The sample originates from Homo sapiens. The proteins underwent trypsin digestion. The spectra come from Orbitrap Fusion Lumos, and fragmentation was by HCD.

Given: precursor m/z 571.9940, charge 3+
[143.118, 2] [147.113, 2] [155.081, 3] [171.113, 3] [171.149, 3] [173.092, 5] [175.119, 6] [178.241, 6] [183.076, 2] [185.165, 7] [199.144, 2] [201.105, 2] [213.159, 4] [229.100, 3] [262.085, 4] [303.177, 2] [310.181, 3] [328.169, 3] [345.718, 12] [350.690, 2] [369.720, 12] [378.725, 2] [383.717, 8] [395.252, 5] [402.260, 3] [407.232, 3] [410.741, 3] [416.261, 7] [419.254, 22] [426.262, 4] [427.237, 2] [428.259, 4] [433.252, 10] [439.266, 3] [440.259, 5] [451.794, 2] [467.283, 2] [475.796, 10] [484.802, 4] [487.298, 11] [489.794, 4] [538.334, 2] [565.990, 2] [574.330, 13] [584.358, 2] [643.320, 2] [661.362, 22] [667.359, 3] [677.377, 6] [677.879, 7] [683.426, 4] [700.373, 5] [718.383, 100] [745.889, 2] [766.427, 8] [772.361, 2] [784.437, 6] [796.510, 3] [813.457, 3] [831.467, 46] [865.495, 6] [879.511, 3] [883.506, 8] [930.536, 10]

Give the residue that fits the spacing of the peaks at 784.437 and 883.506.
For a gap of 99.069, the match is valine (V), with residue mass 99.068.

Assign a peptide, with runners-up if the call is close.
EAKKPMVVLGSSALQR, probability 0.99

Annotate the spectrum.
143.118 (internal-LG-CO), 171.113 (internal-LG), 171.149 (internal-VV-CO), 173.092 (a2), 175.119 (y1), 183.076 (b2-H2O), 185.165 (internal-VL-CO), 199.144 (internal-VV), 201.105 (internal-PM-CO), 213.159 (internal-VL), 229.100 (internal-PM), 303.177 (y2), 328.169 (internal-PMV), 350.690 (y7-H2O 2+), 383.717 (b7-H2O 2+), 407.232 (y8-H2O 2+), 416.261 (y3), 427.237 (internal-PMVV), 433.252 (b8-H2O 2+), 439.266 (b4-H2O), 487.298 (y4), 489.794 (b9-H2O 2+), 565.990 (precursor-H2O 3+), 574.330 (y5), 661.362 (y6), 667.359 (b6-H2O), 700.373 (y7-H2O), 718.383 (y7), 766.427 (b7-H2O), 784.437 (b7), 813.457 (y8-H2O), 831.467 (y8), 865.495 (b8-H2O), 883.506 (b8), 930.536 (y9)

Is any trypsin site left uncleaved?
missed=1; after K3.

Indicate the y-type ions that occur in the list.
y1, y2, y3, y4, y5, y6, y7, y8 and y9.